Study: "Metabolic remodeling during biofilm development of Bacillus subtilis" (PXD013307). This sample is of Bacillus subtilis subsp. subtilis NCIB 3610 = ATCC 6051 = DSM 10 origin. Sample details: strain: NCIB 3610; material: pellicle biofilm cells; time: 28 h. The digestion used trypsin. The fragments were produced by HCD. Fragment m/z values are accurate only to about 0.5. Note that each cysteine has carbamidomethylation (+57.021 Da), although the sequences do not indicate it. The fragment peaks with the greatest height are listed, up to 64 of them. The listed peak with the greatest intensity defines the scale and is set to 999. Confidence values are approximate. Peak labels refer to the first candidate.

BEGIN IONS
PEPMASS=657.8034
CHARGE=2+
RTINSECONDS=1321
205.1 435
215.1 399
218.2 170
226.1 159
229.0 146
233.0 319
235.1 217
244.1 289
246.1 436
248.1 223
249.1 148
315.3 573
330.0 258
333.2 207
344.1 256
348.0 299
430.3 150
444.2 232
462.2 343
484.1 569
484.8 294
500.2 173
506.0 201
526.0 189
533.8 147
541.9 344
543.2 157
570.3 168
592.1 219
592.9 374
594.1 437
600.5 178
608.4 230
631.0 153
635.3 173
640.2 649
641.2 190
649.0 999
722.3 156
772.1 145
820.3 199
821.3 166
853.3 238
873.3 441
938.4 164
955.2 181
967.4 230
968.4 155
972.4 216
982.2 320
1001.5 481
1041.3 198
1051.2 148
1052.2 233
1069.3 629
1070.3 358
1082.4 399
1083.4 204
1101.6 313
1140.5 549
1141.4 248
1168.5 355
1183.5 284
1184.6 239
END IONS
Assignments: {"205.1": "a2+", "229.0": "y2-NH3+", "233.0": "b2+", "246.1": "y2+", "330.0": "b3-H2O+", "333.2": "y3+", "348.0": "b3+", "444.2": "y4-H2O+", "462.2": "y4+", "484.1": "y8++", "541.9": "y9++", "592.1": "y10++", "649.0": "prec-H2O++", "820.3": "y7+", "853.3": "b7+", "967.4": "y8+", "968.4": "y8+ isotope", "982.2": "b8+", "1052.2": "b9-NH3+", "1069.3": "b9+", "1070.3": "b9+ isotope", "1082.4": "y9+", "1083.4": "y9+ isotope", "1168.5": "b10+", "1183.5": "y10+", "1184.6": "y10+ isotope"}
Best match: MTDFSRDESVK (prob. 0.99)
Matched intensity: 47%
Bonds covered: 8 of 10
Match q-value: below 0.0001
From protein: GTPase Obg (obg, P20964)
Location: 381-391
Taxon: Bacillus subtilis
Residues whose order the peaks leave open: S5-D7